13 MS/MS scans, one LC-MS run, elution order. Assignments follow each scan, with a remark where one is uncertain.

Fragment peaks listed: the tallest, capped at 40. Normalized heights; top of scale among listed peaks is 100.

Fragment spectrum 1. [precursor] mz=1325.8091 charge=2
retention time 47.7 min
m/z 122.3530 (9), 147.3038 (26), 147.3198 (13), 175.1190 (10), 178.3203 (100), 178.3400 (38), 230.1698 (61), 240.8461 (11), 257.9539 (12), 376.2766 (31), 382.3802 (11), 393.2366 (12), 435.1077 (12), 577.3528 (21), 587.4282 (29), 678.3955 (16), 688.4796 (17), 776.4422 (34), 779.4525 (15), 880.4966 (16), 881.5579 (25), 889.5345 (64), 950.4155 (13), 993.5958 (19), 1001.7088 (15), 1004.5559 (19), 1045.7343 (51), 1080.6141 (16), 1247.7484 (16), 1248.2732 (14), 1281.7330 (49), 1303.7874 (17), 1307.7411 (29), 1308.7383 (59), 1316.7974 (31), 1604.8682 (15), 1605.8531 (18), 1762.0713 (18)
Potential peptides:
- (+229.16)-K(+229.16)TK(+229.16)PYIQVDIGGGQTK(+229.16) as its M+1 isotope (probable)
Chemical formula: C109[13C]16H209N25[15N]4O32
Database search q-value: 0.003
Organism: Homo sapiens
Measured neutral mass: 2649.604 Da (M+1 peak)
Stretches of unproven order: P4-V8, G11-T15
Peak labels:
ion	m/z
y7	889.5345
intact tag	230.1698
b3	1045.7343
y6	776.4422
prec-NH3++	1316.7974
y1	376.2766
b1	587.4282
y8	1004.5559
b2	688.4796
y13	1604.8682

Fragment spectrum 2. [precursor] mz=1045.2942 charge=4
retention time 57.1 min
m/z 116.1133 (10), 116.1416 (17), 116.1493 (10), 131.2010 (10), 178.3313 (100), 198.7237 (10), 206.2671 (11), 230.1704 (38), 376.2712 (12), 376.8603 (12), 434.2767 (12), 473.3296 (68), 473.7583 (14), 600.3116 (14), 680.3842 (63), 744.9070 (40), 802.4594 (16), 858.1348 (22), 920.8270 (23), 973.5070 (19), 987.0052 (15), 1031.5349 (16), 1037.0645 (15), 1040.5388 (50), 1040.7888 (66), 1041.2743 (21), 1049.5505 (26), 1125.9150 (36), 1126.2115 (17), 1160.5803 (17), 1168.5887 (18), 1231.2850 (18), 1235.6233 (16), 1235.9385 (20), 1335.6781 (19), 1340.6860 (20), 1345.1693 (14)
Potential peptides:
- (+229.16)-GSLGSQGAK(+229.16)DEPEEELQK(+229.16)GMGTVEGGDQSNPK(+229.16) as its M+2 isotope (probable)
Chemical formula: C164[13C]16H295N43[15N]4O63S
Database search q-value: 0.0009
Organism: Homo sapiens
Measured neutral mass: 4177.148 Da (M+2 peak)
Stretches of unproven order: G1-D10, P12-E15, L16-V23, G25-D27, Q28-N30
Peak labels:
ion	m/z
y2	473.3296
prec-NH3++++ M+1	1040.7888
b10++	680.3842
prec-NH3++++	1040.5388
b11++	744.9070
intact tag	230.1704
y21-H2O++	1335.6781
y15-NH3++	973.5070
y9	1160.5803
y8	1031.5349
y5	802.4594
b15++	987.0052
y1	376.2712

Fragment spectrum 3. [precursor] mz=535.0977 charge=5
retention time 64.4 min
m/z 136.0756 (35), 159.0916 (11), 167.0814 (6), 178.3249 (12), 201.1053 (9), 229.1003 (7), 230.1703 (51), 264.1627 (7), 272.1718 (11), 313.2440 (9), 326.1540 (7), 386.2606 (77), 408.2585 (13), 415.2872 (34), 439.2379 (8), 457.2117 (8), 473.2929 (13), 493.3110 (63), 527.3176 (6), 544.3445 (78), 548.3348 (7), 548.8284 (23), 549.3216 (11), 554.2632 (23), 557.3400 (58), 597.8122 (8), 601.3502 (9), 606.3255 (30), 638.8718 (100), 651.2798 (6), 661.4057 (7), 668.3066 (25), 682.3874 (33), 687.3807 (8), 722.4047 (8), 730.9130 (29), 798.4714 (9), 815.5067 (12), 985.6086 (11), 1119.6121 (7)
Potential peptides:
- WK(+229.16)PPMIDNPSYQGIWK(+229.16)PR (probable)
Chemical formula: C120[13C]8H193N29[15N]2O29S
Mass error: +0.4 ppm
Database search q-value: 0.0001
Organism: Homo sapiens
Measured neutral mass: 2670.452 Da
Stretches of unproven order: W1-K2, P3-N8, G13-I14, W15-K16, P17-R18
Peak labels:
ion	m/z
y8++	638.8718
b2	544.3445
y6++	493.3110
y7++	557.3400
intact tag	230.1703
immonium Y	136.0756
y9++	682.3874
b8++	606.3255
y10++	730.9130
int PPMIDN	668.3066
int PPMID	554.2632
y7-NH3++	548.8284
y4++	408.2585
y4	815.5067
y6	985.6086
y2	272.1718
immonium W	159.0916
int PM-CO	201.1053
int PMID	457.2117
int PPMI	439.2379
b8-NH3++	597.8122
y10-NH3++	722.4047
int PM	229.1003
b2-NH3++	264.1627
int PPM	326.1540
b2-NH3	527.3176

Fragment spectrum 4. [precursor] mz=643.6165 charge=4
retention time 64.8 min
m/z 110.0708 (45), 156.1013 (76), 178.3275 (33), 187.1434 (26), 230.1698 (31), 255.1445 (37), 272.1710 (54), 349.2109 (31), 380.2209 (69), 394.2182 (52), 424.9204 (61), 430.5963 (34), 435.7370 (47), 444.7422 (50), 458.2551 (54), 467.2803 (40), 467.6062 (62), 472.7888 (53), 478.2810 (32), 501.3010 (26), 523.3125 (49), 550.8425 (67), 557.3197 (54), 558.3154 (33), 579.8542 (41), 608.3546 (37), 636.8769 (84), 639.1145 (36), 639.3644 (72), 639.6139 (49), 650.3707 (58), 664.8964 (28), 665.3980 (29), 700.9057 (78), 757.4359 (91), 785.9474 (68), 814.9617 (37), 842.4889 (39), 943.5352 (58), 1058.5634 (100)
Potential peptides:
- (+229.16)-GYK(+72.02)HTLNQIDSVK(+229.16)VWPR (favoured)
Measured neutral mass: 2570.437 Da
Peak labels:
ion	m/z
prec-NH3++++	639.3644
y11++	785.9474
y7++	550.8425
b3	650.3707
y2	272.1710
y3	458.2551
y4	557.3197
b4++	394.2182
b5++	444.7422
prec-NH3++++ M+1	639.6139
b5-H2O++	435.7370
immonium H	110.0708
y12++	842.4889
y2-NH3	255.1445
y8++	608.3546
prec-H2O++++	639.1145
intact tag	230.1698
y9++ M+1	665.3980
y9++	664.8964

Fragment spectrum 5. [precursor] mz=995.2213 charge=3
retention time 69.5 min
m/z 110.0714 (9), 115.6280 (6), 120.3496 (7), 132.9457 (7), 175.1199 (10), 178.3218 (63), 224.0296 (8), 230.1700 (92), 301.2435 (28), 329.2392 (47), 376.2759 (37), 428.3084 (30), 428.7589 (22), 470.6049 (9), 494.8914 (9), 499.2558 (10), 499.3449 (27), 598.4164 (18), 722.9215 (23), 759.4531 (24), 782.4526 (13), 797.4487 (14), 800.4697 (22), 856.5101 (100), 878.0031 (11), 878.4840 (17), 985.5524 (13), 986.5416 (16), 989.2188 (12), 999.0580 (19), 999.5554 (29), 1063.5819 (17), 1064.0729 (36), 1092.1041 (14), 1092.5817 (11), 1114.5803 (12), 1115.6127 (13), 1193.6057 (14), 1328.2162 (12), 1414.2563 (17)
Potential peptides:
- (+229.16)-VVAVSDGETK(+229.16)FYLEEPPGTQK(+229.16) as its M+2 isotope (secure)
Chemical formula: C127[13C]12H220N27[15N]3O41
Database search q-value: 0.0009
Organism: Homo sapiens
Measured neutral mass: 2982.642 Da (M+2 peak)
Stretches of unproven order: S5-D6, G7-E8, T9-K10, F11-Y12, P17-Q20
Peak labels:
ion	m/z
y6	856.5101
intact tag	230.1700
b1	329.2392
y1	376.2759
b2	428.3084
b14++ M+1	999.5554
a1	301.2435
b3	499.3449
y5	759.4531
b10++	722.9215
b6	800.4697
y6++	428.7589
b14++	999.0580
b4	598.4164
b15++	1063.5819
b8	986.5416
b6-H2O	782.4526
y7	985.5524
y8	1114.5803
b12++	878.0031

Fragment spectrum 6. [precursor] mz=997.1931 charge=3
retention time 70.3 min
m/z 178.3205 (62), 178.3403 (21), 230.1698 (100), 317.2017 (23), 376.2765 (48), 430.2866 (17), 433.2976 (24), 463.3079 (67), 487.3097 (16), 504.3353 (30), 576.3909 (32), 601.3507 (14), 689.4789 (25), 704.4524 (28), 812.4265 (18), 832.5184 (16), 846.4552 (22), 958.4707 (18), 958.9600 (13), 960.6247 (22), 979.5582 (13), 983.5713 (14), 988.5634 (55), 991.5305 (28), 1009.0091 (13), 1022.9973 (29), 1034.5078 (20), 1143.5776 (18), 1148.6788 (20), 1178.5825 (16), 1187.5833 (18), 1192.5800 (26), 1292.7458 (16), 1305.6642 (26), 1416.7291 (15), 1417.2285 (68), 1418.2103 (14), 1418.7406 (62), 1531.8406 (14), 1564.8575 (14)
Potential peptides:
- SRAEAESMYQIK(+229.16)YEELQSLAGK(+229.16) (probable)
Chemical formula: C125[13C]8H215N31[15N]2O42S
Mass error: -1.9 ppm
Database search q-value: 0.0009
Organism: Homo sapiens
Measured neutral mass: 2988.557 Da
Stretches of unproven order: S1-K12, Y13-E14, S18-L19
Peak labels:
ion	m/z
intact tag	230.1698
y1	376.2765
y3	504.3353
b15++	1022.9973
prec-NH3+++	991.5305
y5	704.4524
y2	433.2976
b14++	958.4707
b17++	1143.5776
b12++	812.4265
y6	832.5184
b18-NH3++	1178.5825
y3-NH3	487.3097

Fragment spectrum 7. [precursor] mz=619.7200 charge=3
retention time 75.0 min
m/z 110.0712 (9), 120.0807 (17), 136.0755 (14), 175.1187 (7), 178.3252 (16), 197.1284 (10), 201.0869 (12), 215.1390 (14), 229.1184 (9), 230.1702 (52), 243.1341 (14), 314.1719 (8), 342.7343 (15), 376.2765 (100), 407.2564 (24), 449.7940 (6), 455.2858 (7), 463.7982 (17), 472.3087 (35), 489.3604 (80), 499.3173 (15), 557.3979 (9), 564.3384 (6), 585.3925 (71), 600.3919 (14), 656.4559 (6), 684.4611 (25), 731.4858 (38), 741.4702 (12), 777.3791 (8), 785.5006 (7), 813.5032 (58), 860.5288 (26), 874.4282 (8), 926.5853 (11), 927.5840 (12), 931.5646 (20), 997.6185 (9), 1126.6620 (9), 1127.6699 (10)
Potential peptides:
- K(+229.16)NLVELAELELK(+229.16) (probable)
- (+229.16)-KNLVELAELELK(+229.16) (outside chance)
These differ only in where the modification sits.
Chemical formula: C79[13C]8H151N17[15N]2O24
Mass error: -0.4 ppm
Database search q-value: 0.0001
Organism: Homo sapiens
Measured neutral mass: 1856.138 Da
Stretches of unproven order: K1-N2, L9-E10
Peak labels (best match):
ion	m/z
y1	376.2765
y2	489.3604
b3	585.3925
b5	813.5032
intact tag	230.1702
y4	731.4858
b2	472.3087
y5	860.5288
b4	684.4611
b5++	407.2564
y6	931.5646
b6++	463.7982
b7++	499.3173
b4++	342.7343
y3-H2O	600.3919
int EL-CO	215.1390
int EL	243.1341
int AE	201.0869
b6 M+1	927.5840
b6	926.5853
b8 M+1	1127.6699
int VE	229.1184
b8	1126.6620
a3	557.3979
b7	997.6185
int ELA	314.1719
b2-NH3	455.2858

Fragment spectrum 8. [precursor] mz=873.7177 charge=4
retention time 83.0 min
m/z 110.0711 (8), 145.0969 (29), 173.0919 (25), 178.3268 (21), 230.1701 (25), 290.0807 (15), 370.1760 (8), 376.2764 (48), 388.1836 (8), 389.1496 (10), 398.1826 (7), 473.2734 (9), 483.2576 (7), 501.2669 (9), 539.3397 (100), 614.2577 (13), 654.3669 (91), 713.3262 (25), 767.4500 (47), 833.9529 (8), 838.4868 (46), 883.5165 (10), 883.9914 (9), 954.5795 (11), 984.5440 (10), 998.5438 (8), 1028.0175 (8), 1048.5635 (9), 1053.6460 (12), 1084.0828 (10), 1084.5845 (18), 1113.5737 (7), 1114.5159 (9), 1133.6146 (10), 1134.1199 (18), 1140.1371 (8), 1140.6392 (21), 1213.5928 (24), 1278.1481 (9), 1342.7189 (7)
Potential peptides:
- TAASGIPYHSEVPVSLK(+229.16)EAVC(+57.02)EVALDYK(+229.16) (secure)
Chemical formula: C151[13C]8H253N35[15N]2O48S
Mass error: -0.2 ppm
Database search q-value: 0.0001
Organism: Homo sapiens
Measured neutral mass: 3490.842 Da
Stretches of unproven order: T1-A2, A3-G5, P7-E11, P13-E18, C21-E22
Peak labels:
ion	m/z
y2	539.3397
y3	654.3669
y1	376.2764
y4	767.4500
y5	838.4868
a2	145.0969
b2	173.0919
int PYHSEV	713.3262
intact tag	230.1701
b12	1213.5928
b20++ M+1	1134.1199
b19++ M+1	1084.5845
int C(+57.02)E	290.0807
int PYHSE	614.2577
b19++	1084.0828
int VC(+57.02)E	389.1496
b20++	1133.6146
b11	1114.5159
b22++	1278.1481
b6	501.2669
b18++	1048.5635
a6	473.2734
b5-H2O	370.1760
immonium H	110.0711
b5	388.1836
y16++	1140.1371
int PYH	398.1826
b6-H2O	483.2576

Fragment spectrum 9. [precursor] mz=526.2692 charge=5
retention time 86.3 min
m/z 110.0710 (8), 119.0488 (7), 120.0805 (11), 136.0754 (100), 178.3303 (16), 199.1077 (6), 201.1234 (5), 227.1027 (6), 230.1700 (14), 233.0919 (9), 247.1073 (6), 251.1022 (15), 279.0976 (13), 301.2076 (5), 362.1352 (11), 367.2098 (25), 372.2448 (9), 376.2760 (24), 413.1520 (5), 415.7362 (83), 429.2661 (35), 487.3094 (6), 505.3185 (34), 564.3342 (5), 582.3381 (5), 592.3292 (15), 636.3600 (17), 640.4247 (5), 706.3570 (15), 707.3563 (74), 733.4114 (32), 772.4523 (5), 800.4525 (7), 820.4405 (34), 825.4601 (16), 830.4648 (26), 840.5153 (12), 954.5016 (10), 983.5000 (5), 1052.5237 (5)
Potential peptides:
- (+229.16)-AAGYDLYSAYDYTIPPMEK(+229.16) as its M+1 isotope (secure)
Chemical formula: C116[13C]8H182N22[15N]2O36S
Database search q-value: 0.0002
Organism: Homo sapiens
Measured neutral mass: 2626.310 Da (M+1 peak)
Stretches of unproven order: S8-I14
Peak labels:
ion	m/z
immonium Y	136.0754
y5++	415.7362
b5	707.3563
b3	429.2661
y2	505.3185
b6	820.4405
y4	733.4114
y5	830.4648
y4++	367.2098
y1	376.2760
y3	636.3600
b4	592.3292
int YS	251.1022
intact tag	230.1700
int YD	279.0976
int YS-H2O	233.0919
b2	372.2448
y2-H2O	487.3094
b1	301.2076
b7	983.5000
a4	564.3342
b8-H2O	1052.5237

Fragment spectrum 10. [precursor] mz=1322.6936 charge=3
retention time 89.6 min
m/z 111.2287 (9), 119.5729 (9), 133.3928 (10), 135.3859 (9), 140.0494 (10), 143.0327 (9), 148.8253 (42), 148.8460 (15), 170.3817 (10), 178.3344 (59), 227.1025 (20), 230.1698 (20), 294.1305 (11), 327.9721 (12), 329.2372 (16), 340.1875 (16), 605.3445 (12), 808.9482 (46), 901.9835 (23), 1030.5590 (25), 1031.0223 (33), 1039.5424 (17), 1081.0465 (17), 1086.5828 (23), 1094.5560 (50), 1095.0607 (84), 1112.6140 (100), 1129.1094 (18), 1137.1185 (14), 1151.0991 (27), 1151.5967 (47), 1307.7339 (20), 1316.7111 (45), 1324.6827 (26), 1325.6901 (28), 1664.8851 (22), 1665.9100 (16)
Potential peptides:
- (+229.16)-VASEAQK(+229.16)VTEDGEQEQIPELPDPSLEMGILPR as its M+2 isotope (uncertain)
Measured neutral mass: 3965.059 Da (M+2 peak)
Peak labels:
ion	m/z
y10	1112.6140
b16++ M+1	1095.0607
b16++	1094.5560
b17++ M+1	1151.5967
b11++	808.9482
y12 M+1	1325.6901
b17++	1151.0991
y12	1324.6827
b13++	901.9835
intact tag	230.1698
b1	329.2372
int IPE	340.1875

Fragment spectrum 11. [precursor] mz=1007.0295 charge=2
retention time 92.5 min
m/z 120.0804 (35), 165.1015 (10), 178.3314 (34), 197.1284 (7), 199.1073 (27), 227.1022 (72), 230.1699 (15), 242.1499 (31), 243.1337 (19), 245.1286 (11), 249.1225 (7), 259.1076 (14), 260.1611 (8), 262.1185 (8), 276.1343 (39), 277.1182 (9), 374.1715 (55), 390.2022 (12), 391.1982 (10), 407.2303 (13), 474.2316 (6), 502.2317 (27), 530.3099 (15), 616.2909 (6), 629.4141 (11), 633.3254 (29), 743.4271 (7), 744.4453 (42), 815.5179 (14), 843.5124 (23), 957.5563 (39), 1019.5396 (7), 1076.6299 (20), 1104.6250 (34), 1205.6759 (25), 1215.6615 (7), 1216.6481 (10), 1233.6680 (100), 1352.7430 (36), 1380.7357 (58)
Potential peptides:
- LTGK(+229.16)DVNFEFPEFQL (secure)
Chemical formula: C92[13C]4H142N19[15N]O27
Mass error: -0.7 ppm
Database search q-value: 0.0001
Organism: Homo sapiens
Measured neutral mass: 2012.044 Da
Stretches of unproven order: L1-K4, P11-E12, Q14-L15
Peak labels:
ion	m/z
b9	1233.6680
int PE	227.1022
b10	1380.7357
int EFP	374.1715
b5	744.4453
int FQ	276.1343
b7	957.5563
a10	1352.7430
immonium F	120.0804
b8	1104.6250
y2-H2O	242.1499
y5	633.3254
int PEFQ	502.2317
int PE-CO	199.1073
a9	1205.6759
b6	843.5124
a8	1076.6299
y2-NH3	243.1337
intact tag	230.1699
int GK(+229.16)D	530.3099
a6	815.5179
int FE-H2O	259.1076
y3	407.2303
y3-NH3	390.2022
int FP	245.1286
b4	629.4141
b9-NH3	1216.6481
int FE	277.1182
y2	260.1611
int NF	262.1185
b2-H2O	197.1284
b9-H2O	1215.6615
int FE-CO	249.1225

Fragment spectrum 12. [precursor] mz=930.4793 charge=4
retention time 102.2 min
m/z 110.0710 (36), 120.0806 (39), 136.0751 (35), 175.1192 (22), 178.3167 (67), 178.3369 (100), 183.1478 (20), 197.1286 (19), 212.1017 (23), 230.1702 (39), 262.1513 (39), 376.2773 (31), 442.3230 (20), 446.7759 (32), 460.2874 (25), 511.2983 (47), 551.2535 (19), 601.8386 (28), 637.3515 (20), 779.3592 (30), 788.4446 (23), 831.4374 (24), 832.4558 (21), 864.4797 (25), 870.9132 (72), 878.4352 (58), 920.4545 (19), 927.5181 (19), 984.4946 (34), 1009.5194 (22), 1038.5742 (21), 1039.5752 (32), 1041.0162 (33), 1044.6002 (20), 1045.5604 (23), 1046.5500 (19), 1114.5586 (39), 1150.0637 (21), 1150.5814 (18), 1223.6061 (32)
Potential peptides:
- (+229.16)-VLPAQATEYAFAFIQVPQD(-18.01)DDARTDAVDSVVR (outside chance)
- (+229.16)-VLPAQATEYAFAFIQVPQDD(-18.01)DARTDAVDSVVR (outside chance)
- (+229.16)-VLPAQATEYAFAFIQVPQDDD(-18.01)ARTDAVDSVVR (outside chance)
- (+229.16)-VLPAQATEYAFAFIQVPQDDDARTD(-18.01)AVDSVVR (outside chance)
These differ only in where the modification sits.
Measured neutral mass: 3717.888 Da
Peak labels (best match):
ion	m/z
y16++	870.9132
y20++	1114.5586
intact tag	230.1702
immonium F	120.0806
immonium Y	136.0751
y19++	1041.0162
y22++	1223.6061
y4	460.2874
y1	175.1192
y21++	1150.0637
b2	442.3230
y17++	920.4545

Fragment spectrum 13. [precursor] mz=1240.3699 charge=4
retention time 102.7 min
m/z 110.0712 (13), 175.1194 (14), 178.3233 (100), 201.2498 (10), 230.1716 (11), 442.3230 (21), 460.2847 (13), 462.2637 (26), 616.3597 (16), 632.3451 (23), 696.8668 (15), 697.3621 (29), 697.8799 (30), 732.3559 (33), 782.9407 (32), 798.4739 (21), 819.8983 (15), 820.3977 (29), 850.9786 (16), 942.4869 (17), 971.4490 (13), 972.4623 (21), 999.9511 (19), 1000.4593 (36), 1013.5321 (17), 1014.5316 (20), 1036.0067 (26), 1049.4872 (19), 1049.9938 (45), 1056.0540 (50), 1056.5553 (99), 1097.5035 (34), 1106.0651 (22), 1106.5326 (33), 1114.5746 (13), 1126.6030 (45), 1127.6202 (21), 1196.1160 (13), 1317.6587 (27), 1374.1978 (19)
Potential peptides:
- (+229.16)-NMQEPIALHEMDTSN(+0.98)GVLLPFYDPDTSIIYLC(+57.02)GK(+229.16)GDSSIR as its M+2 isotope (probable)
Chemical formula: C212[13C]8H345N51[15N]2O70S3
Organism: Homo sapiens
Measured neutral mass: 4957.450 Da (M+2 peak)
Stretches of unproven order: N1-E4, P5-I6, M11-D12, T13-N15, L18-D23, P24-D36, S37-I39
Peak labels:
ion	m/z
y17++ M+1	1056.5553
y17++	1056.0540
b8	1126.6030
b17++ M+1	1049.9938
b16++ M+1	1000.4593
b18-NH3++	1097.5035
b4	732.3559
b12++ M+1	820.3977
b10++ M+1	697.3621
y4	462.2637
b9++	632.3451
b7 M+1	1014.5316
b17++	1049.4872
b16++	999.9511
b7	1013.5321
b6	942.4869
b10++	696.8668
b12++	819.8983
y1	175.1194
immonium H	110.0712
b15++	971.4490
intact tag	230.1716

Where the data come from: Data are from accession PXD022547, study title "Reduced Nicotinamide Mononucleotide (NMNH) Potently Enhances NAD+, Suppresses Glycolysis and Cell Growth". Taxon: Homo sapiens. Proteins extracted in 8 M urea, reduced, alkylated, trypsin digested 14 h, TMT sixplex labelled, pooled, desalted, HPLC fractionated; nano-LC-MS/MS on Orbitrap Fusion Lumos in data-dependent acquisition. The sample: material: cultured cells. Digestion enzyme: trypsin. Setup: Orbitrap Fusion Lumos, HCD.